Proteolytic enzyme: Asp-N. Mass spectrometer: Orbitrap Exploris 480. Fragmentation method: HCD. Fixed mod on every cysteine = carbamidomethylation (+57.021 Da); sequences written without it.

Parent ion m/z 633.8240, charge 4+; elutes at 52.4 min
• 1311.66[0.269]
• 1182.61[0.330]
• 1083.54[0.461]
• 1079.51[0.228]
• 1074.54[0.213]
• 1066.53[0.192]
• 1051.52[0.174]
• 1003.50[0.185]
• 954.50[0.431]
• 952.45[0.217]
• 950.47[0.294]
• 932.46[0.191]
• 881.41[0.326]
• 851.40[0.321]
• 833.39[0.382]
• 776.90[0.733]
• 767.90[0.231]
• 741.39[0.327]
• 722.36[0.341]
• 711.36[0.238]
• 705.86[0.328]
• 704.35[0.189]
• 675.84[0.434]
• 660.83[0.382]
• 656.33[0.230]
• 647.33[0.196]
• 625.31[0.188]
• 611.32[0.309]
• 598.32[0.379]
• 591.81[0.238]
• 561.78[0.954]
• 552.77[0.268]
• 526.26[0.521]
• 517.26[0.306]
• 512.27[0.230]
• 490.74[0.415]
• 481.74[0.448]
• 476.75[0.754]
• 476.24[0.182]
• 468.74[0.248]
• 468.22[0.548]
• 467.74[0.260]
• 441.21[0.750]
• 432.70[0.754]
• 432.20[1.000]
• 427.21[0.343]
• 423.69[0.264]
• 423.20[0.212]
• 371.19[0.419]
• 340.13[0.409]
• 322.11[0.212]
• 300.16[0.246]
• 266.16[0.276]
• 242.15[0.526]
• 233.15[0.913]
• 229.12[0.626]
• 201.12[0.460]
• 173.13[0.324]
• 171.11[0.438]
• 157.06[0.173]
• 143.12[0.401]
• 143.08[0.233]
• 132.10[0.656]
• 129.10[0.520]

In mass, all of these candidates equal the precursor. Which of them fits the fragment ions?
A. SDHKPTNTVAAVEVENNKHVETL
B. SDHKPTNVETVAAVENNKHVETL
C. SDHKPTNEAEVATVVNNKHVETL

Choice A (SDHKPTNTVAAVEVENNKHVETL). Matches (b and y ions) = 22 for A, 11 for B and 6 for C.

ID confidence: 99%
Labelled peaks: 132.10: y1 | 233.15: y2 | 598.32: y5 | 954.50: y8 | 1083.54: y9 | 1182.61: y10 | 591.81: y10^2 | 1311.66: y11 | 656.33: y11^2 | 705.86: y12^2 | 741.39: y13^2 | 776.90: y14^2 | 340.13: b3 | 468.22: b4 | 881.41: b8 | 441.21: b8^2 | 490.74: b9^2 | 1051.52: b10 | 526.26: b10^2 | 561.78: b11^2 | 611.32: b12^2 | 675.84: b13^2 | 647.33: y11-H2O^2 | 767.90: y14-H2O^2 | 322.11: b3-H2O | 432.20: b8-H2O^2 | 432.70: b8-NH3^2 | 481.74: b9-H2O^2 | 517.26: b10-H2O^2 | 552.77: b11-H2O^2 | 143.08: int AA | 143.12: int VA-CO | 171.11: int VA | 173.13: int TV-CO | 201.12: int TV | 229.12: int VE | 242.15: int VAA | 266.16: int HK | 300.16: int AVE | 371.19: int AAVE